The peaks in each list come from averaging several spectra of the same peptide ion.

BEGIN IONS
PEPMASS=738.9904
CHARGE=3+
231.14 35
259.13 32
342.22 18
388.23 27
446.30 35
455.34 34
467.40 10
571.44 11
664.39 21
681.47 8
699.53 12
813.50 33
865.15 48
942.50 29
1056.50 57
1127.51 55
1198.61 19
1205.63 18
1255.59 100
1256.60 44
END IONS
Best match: EEEVGVM[+15.9949]GIGAADGADDQHGGGK (confidence 90%)
Modifications: oxidation on M7 | Calculated mass: 2213.9495 Da | Bond coverage: 9 of 22
Peak assignments: 1255.59 = y14; 1056.50 = y11; 1127.51 = y12; 865.15 = y19++; 1256.60 = y14 isotope; 231.14 = a2; 455.34 = y5; 813.50 = y8; 259.13 = b2; 942.50 = b9-H2O; 388.23 = b3; 1198.61 = y13; 571.44 = b12-H2O++; 681.47 = y7-NH3

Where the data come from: The biological source of the sample is Zea mays. Fragmentation was done with HCD. Fragment m/z values are accurate only to about 0.5.